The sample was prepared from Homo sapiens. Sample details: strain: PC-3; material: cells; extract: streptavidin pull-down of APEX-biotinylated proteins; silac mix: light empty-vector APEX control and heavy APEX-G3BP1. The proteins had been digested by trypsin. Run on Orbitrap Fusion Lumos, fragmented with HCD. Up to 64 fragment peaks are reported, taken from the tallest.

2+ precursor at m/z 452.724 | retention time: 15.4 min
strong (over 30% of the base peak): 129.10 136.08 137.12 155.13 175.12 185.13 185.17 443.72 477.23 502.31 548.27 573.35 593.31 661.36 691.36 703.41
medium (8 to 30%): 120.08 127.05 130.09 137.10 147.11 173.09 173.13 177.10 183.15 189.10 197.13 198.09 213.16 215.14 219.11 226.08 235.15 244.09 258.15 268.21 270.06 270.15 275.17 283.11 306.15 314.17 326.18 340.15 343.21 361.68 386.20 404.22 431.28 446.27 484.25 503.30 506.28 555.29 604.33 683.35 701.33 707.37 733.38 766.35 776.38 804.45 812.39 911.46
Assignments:
  185.13 y(1) +R(+10)
  314.17 y(2) +E
  477.23 y(3) +Y
  548.27 y(4) +A
  661.36 y(5) +L
  776.38 y(6) +D
  244.09 b(2) +QD
  226.08 b(2)-H2O
  340.15 b(3)-NH3
  443.72 parent-H2O(2+)
  136.08 imm Y
Peptide candidates:
1. QDLAYER(+10)	99%
Modified residues: a heavy SILAC label on R7; Elemental formula: C32[13C]6H59N7[15N]4O14; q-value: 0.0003; From protein: Eukaryotic translation initiation factor 3 subunit L (EIF3L, Q9Y262); Location: 32-38; Neutral mass: 903.433 Da; Order taken from the database: none